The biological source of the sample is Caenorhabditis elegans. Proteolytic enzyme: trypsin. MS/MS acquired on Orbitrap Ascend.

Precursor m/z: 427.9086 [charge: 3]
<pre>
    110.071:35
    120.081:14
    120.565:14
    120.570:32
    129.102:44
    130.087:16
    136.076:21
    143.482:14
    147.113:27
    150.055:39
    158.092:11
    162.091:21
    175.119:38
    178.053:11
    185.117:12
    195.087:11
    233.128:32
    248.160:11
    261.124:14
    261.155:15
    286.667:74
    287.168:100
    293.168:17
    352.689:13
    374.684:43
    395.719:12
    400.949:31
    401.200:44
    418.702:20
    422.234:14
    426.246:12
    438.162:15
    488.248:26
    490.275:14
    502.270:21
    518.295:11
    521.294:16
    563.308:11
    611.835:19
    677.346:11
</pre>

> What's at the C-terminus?
R, that is, arginine.

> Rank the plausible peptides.
- RRPQIEAQQR | 0.99

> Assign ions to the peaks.
y1-NH3	158.092
y1	175.119
precursor-NH3^3	422.234
b7^2	426.246
b8^2	490.275
y4	502.270
b4-NH3	521.294
y9^2	563.308

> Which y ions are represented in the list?
y1, y4 and y9.